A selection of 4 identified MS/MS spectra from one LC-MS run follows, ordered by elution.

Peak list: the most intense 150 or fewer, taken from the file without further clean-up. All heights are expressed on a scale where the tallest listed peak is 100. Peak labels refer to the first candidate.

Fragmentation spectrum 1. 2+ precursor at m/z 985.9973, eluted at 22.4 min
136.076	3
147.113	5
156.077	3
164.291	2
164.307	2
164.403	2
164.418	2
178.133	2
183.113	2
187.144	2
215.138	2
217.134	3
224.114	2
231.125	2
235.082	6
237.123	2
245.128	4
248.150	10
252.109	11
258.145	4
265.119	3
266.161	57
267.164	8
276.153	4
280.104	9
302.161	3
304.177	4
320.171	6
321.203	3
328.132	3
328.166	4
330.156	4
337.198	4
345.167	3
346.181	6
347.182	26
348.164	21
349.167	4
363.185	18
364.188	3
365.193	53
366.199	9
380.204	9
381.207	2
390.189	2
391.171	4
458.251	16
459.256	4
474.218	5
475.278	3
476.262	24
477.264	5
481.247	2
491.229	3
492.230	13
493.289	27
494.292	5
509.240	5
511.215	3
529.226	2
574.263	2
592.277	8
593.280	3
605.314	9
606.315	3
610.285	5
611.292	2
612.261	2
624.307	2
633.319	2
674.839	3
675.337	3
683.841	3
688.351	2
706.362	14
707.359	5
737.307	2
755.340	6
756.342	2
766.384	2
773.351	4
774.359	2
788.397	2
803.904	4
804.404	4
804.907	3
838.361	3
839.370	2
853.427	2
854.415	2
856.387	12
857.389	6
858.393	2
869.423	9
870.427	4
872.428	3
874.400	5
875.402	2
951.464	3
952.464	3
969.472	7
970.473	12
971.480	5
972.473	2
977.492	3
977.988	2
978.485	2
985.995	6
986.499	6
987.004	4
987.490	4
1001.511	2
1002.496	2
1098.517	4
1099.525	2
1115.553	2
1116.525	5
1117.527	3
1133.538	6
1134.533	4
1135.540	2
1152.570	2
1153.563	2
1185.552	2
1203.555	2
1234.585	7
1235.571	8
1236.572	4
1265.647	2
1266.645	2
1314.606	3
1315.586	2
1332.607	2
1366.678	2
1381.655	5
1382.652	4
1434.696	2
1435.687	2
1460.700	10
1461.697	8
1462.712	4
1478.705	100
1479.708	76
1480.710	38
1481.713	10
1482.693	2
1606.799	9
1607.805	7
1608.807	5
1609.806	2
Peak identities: 1478.705 [y12+] | 1479.708 [y12+ isotope] | 266.161 [internal-HK] | 365.193 [b3+] | 1480.710 [y12+ 2nd isotope] | 493.289 [b4+] | 347.182 [b3-H2O+] | 476.262 [b4-NH3+] | 348.164 [b3-NH3+] | 363.185 [y3+] | 706.362 [y6+] | 492.230 [y4+] | 970.473 [y8+] | 252.109 [internal-NH] | 1481.713 [y12+ 3rd isotope] | 1460.700 [y12-H2O+] | 1606.799 [y13+] | 380.204 [internal-NHK] | 366.199 [b3+ isotope] | 605.314 [y5+] | 869.423 [y7+] | 267.164 [internal-HK isotope] | 1461.697 [y12-H2O+ isotope] | 1607.805 [y13+ isotope] | 1234.585 [y10+] | 985.995 [precursor++] | 986.499 [precursor++ isotope] | 1133.538 [y9+] | 494.292 [b4+ isotope] | 610.285 [internal-PFTYT] | 477.264 [b4-NH3+ isotope] | 1608.807 [y13+ 2nd isotope] | 971.480 [y8+ isotope] | 474.218 [y4-H2O+] | 1381.655 [y11+] | 707.359 [y6+ isotope] | 147.113 [y1+] | 509.240 [internal-PFTY] | 1462.712 [y12-H2O+ 2nd isotope] | 773.351 [internal-PFTYTY] | 870.427 [y7+ isotope] | 987.004 [precursor++ 2nd isotope] | 349.167 [b3-NH3+ isotope] | 258.145 [y2-H2O+] | 276.153 [y2+] | 245.128 [internal-PF] | 803.904 [y13++] | 1382.652 [y11+ isotope] | 1134.533 [y9+ isotope] | 804.404 [y13++ isotope] | 337.198 [a3+] | 872.428 [y14++] | 977.492 [precursor-NH3++] | 217.134 [internal-PF-CO] | 475.278 [b4-H2O+] | 804.907 [y13++ 2nd isotope] | 674.839 [b11-H2O++] | 265.119 [internal-TY] | 683.841 [b11++] | 364.188 [y3+ isotope] | 675.337 [b11-H2O++ isotope] | 606.315 [y5+ isotope] | 136.076 [imm(Y)] | 977.988 [precursor-NH3++ isotope] | 1135.540 [y9+ 2nd isotope] | 237.123 [internal-TY-CO] | 1366.678 [b11+] | 1001.511 [b8+] | 1609.806 [y13+ 3rd isotope] | 611.292 [internal-PFTYT isotope] | 381.207 [internal-NHK isotope] | 774.359 [internal-PFTYTY isotope] | 978.485 [precursor-NH3++ 2nd isotope] | 224.114 [internal-NH-CO] | 187.144 [internal-TI-CO] | 215.138 [internal-TI] | 529.226 [internal-TYTY] | 688.351 [y6-H2O+] | 624.307 [b10-H2O++] | 633.319 [b10++]
Top hit: LNHKPFTYTYTIESEK
Probability correct: 99%
Not ruled out: n/a

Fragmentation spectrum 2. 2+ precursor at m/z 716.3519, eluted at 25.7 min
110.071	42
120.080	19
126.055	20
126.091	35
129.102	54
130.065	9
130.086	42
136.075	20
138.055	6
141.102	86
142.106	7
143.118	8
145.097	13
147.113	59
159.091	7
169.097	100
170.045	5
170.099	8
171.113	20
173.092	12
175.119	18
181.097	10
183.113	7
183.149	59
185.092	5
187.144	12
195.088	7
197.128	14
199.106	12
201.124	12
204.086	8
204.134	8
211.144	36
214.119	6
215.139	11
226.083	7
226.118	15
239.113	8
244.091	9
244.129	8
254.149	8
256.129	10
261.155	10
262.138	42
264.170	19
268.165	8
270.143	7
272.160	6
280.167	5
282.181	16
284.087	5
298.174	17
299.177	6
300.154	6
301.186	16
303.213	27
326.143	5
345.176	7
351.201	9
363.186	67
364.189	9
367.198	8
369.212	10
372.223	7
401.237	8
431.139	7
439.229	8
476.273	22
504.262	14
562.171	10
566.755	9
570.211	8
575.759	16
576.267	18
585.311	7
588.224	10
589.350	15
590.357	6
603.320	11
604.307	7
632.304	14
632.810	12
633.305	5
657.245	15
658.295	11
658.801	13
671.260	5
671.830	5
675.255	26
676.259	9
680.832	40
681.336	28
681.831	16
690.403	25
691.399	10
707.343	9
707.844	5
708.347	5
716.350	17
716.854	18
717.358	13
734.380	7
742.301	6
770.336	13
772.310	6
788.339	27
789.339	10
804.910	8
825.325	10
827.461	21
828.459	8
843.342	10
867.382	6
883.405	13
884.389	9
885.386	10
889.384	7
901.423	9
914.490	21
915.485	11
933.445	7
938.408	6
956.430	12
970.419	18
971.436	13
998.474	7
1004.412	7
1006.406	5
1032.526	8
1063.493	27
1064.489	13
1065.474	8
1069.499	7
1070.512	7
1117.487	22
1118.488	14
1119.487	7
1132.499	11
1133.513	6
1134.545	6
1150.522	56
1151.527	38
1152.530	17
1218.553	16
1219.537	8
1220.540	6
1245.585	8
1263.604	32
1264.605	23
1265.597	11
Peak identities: 169.097 [b2+] | 141.102 [a2+] | 363.186 [y3+] | 147.113 [y1+] | 183.149 [internal-PL-CO] | 1150.522 [y10+] | 129.102 [y1-H2O+] | 110.071 [imm(H)] | 262.138 [y2+] | 130.086 [y1-NH3+] | 680.832 [y12++] | 1151.527 [y10+ isotope] | 211.144 [internal-PL] | 1263.604 [y11+] | 681.336 [y12++ isotope] | 1063.493 [y9+] | 690.403 [y6+] | 1264.605 [y11+ isotope] | 476.273 [y4+] | 914.490 [y8+] | 827.461 [y7+] | 264.170 [b3-H2O+] | 716.854 [precursor++ isotope] | 298.174 [internal-PLS] | 1152.530 [y10+ 2nd isotope] | 716.350 [precursor++] | 282.181 [b3+] | 575.759 [y10++] | 589.350 [y5+] | 632.304 [y11++] | 197.128 [internal-TL-H2O] | 717.358 [precursor++ 2nd isotope] | 1064.489 [y9+ isotope] | 187.144 [internal-TL-CO] | 201.124 [internal-LS] | 956.430 [b9+] | 632.810 [y11++ isotope] | 215.139 [internal-TL] | 1132.499 [y10-H2O+] | 915.485 [y8+ isotope] | 843.342 [b8+] | 369.212 [b4+] | 566.755 [y10-H2O++] | 364.189 [y3+ isotope] | 707.343 [precursor-H2O++] | 351.201 [b4-H2O+] | 1245.585 [y11-H2O+] | 439.229 [internal-SHTL] | 170.099 [b2+ isotope] | 239.113 [internal-HT] | 828.459 [y7+ isotope] | 244.129 [y2-H2O+] | 142.106 [a2+ isotope] | 345.176 [y3-H2O+] | 183.113 [internal-LS-H2O] | 299.177 [internal-PLS isotope] | 742.301 [b7+] | 590.357 [y5+ isotope] | 708.347 [precursor-H2O++ 2nd isotope] | 707.844 [precursor-H2O++ isotope] | 671.830 [y12-H2O++] | 326.143 [internal-SHT] | 280.167 [internal-PLS-H2O] | 671.260 [internal-PLSC[+45.9877]SH]
Top hit: APLSC[+45.9877]SHTLITDK
Probability correct: 90%
Not ruled out: n/a

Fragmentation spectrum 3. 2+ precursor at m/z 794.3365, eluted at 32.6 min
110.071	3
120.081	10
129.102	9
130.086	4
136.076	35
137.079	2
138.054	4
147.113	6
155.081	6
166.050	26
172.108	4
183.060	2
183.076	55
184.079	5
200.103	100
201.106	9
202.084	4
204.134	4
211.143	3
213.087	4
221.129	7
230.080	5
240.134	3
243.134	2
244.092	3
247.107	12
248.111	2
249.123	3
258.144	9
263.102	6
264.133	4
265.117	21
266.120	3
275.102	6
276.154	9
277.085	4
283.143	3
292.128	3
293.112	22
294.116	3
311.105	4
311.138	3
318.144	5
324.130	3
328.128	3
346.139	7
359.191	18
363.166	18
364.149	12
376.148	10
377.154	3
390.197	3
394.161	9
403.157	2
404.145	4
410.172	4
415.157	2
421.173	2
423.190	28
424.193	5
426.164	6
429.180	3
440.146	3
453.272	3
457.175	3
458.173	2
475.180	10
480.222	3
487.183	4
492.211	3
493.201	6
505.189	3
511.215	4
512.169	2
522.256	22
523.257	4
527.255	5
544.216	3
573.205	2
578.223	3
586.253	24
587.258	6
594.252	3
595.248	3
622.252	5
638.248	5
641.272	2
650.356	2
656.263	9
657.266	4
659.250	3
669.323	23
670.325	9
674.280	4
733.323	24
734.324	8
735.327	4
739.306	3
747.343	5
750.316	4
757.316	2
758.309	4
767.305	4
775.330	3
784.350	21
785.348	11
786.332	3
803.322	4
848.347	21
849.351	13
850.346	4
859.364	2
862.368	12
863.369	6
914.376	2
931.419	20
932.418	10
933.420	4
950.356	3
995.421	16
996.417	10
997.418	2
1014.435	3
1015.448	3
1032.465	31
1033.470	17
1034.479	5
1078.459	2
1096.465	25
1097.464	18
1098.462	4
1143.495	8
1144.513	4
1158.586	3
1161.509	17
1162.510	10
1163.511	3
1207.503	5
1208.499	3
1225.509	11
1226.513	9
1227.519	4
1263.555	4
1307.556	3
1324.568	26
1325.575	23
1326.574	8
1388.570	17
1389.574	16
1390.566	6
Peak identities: 200.103 [b2+] | 183.076 [b2-NH3+] | 136.076 [imm(Y)] | 1032.465 [y8-CH4SO+] | 423.190 [y3+] | 1324.568 [y10-CH4SO+] | 1096.465 [y8+] | 733.323 [y5+] | 586.253 [y4+] | 1325.575 [y10-CH4SO+ isotope] | 669.323 [y5-CH4SO+] | 293.112 [internal-YE] | 522.256 [y4-CH4SO+] | 848.347 [y6+] | 784.350 [y6-CH4SO+] | 265.117 [internal-YE-CO] | 931.419 [y7-CH4SO+] | 1097.464 [y8+ isotope] | 363.166 [b3+] | 359.191 [y3-CH4SO+] | 1388.570 [y10+] | 1033.470 [y8-CH4SO+ isotope] | 1161.509 [y9-CH4SO+] | 995.421 [y7+] | 1389.574 [y10+ isotope] | 849.351 [y6+ isotope] | 364.149 [internal-TFD] | 1225.509 [y9+] | 785.348 [y6-CH4SO+ isotope] | 475.180 [b4-NH3+] | 1162.510 [y9-CH4SO+ isotope] | 932.418 [y7-CH4SO+ isotope] | 376.148 [internal-YET-H2O] | 120.081 [imm(F)] | 996.417 [y7+ isotope] | 276.154 [y2+] | 394.161 [internal-YET] | 1226.513 [y9+ isotope] | 258.144 [y2-H2O+] | 670.325 [y5-CH4SO+ isotope] | 201.106 [b2+ isotope] | 129.102 [y1-H2O+] | 1326.574 [y10-CH4SO+ 2nd isotope] | 734.324 [y5+ isotope] | 346.139 [b3-NH3+] | 221.129 [internal-TF-CO] | 275.102 [internal-YE-H2O] | 587.258 [y4+ isotope] | 1390.566 [y10+ 2nd isotope] | 426.164 [internal-DFY] | 147.113 [y1+] | 263.102 [internal-FD] | 1207.503 [y9-H2O+] | 424.193 [y3+ isotope] | 1034.479 [y8-CH4SO+ 2nd isotope] | 184.079 [b2-NH3+ isotope] | 277.085 [internal-M(ox)E] | 410.172 [internal-FDF] | 172.108 [a2+] | 130.086 [y1-NH3+] | 311.105 [internal-YM(ox)] | 933.420 [y7-CH4SO+ 2nd isotope] | 735.327 [y5+ 2nd isotope] | 523.257 [y4-CH4SO+ isotope] | 1098.462 [y8+ 2nd isotope] | 264.133 [internal-QY-CO] | 1227.519 [y9+ 2nd isotope] | 511.215 [internal-TFDF] | 283.143 [internal-FY-CO] | 294.116 [internal-YE isotope] | 292.128 [internal-QY] | 249.123 [internal-TF] | 311.138 [internal-FY] | 492.211 [b4+] | 1163.511 [y9-CH4SO+ 2nd isotope] | 440.146 [internal-YM(ox)E] | 266.120 [internal-YE-CO isotope] | 377.154 [internal-YET-H2O isotope] | 1208.499 [y9-H2O+ isotope] | 997.418 [y7+ 2nd isotope] | 458.173 [internal-FYM(ox)] | 421.173 [internal-QYE] | 137.079 [imm(Y) isotope] | 573.205 [internal-DFYM(ox)] | 1078.459 [y8-H2O+]
Top hit: AQYETFDFYM(ox)EK
Probability correct: 99%
Not ruled out: n/a
Probable second peptide in the scan: NGNEYKPLIEIQDNNGISNSINGYHADGK, 4+, precursor 794.38. Ions: 204.134 [y2+] | 390.197 [y4+] | 415.157 [b4+] | 527.255 [y5+] | 578.223 [b5+] | 747.343 [y7+]

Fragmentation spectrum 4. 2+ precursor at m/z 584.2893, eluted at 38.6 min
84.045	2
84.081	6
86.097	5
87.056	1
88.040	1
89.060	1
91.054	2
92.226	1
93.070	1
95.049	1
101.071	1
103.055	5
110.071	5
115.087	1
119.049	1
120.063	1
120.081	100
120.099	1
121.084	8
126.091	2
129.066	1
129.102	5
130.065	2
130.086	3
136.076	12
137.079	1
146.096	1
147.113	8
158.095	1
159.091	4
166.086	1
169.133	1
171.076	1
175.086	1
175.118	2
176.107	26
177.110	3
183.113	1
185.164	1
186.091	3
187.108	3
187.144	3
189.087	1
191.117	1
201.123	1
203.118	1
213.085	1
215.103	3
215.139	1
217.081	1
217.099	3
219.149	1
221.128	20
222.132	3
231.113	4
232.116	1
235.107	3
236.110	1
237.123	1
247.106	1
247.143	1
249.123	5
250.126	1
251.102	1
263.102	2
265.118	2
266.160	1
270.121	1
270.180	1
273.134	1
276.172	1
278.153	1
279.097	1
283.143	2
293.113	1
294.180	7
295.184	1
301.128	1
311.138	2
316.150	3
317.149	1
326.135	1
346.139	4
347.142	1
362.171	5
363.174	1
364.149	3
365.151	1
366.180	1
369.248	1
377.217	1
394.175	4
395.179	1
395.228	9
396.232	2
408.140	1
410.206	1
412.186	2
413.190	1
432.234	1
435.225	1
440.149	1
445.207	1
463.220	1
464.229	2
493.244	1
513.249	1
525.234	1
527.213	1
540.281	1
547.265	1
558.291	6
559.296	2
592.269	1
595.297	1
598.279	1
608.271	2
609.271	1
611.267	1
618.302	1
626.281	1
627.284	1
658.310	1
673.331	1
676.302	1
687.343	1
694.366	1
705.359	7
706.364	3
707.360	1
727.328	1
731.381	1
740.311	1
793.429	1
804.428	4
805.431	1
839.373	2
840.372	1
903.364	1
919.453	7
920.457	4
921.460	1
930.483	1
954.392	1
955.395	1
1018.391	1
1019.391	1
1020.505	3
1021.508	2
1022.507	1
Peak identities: 120.081 [imm(F)] | 221.128 [a2+] | 136.076 [imm(Y)] | 395.228 [y3+] | 121.084 [imm(F) isotope] | 147.113 [y1+] | 919.453 [y7+] | 705.359 [y5+] | 294.180 [y2+] | 558.291 [y4+] | 84.081 [imm(K-NH3)] | 129.102 [y1-H2O+] | 249.123 [b2+] | 362.171 [internal-DVF] | 920.457 [y7+ isotope] | 394.175 [internal-FYT-H2O] | 231.113 [b2-H2O+] | 804.428 [y6+] | 346.139 [b3-H2O+] | 130.086 [y1-NH3+] | 364.149 [b3+] | 1020.505 [y8+] | 187.108 [internal-DV-CO] | 215.103 [internal-DV] | 222.132 [a2+ isotope] | 316.150 [internal-TDV] | 706.364 [y5+ isotope] | 412.186 [internal-FYT] | 283.143 [internal-FY-CO] | 1021.508 [y8+ isotope] | 311.138 [internal-FY] | 265.118 [internal-YT] | 396.232 [y3+ isotope] | 559.296 [y4+ isotope] | 805.431 [y6+ isotope] | 217.081 [internal-TD] | 463.220 [b4+] | 921.460 [y7+ 2nd isotope] | 435.225 [a4+] | 295.184 [y2+ isotope] | 540.281 [y4-H2O+] | 276.172 [y2-H2O+] | 247.143 [internal-VF] | 445.207 [b4-H2O+] | 525.234 [internal-DVFY] | 363.174 [internal-DVF isotope] | 395.179 [internal-FYT-H2O isotope] | 219.149 [internal-VF-CO] | 413.190 [internal-FYT isotope] | 189.087 [internal-TD-CO] | 377.217 [y3-H2O+] | 137.079 [imm(Y) isotope] | 687.343 [y5-H2O+] | 347.142 [b3-H2O+ isotope] | 365.151 [b3+ isotope] | 232.116 [b2-H2O+ isotope] | 410.206 [internal-VFY] | 1022.507 [y8+ 2nd isotope] | 250.126 [b2+ isotope] | 88.040 [imm(D)] | 237.123 [internal-YT-CO] | 247.106 [internal-YT-H2O] | 592.269 [b5-H2O+]
Top hit: FTDVFYTFK
Probability correct: 99%
Not ruled out: n/a

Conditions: Origin (species): Drosophila melanogaster. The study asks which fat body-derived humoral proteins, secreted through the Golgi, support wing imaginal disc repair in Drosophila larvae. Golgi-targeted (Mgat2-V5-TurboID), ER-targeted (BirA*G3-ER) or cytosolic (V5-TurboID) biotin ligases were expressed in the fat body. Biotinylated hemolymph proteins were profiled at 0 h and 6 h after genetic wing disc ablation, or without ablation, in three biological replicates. The sample: material: larval hemolymph; genotype: fat body Mgat2-V5-TurboID (Golgi-targeted); treatment: wing disc ablation. The digestion used trypsin. Acquisition: HCD on Q Exactive.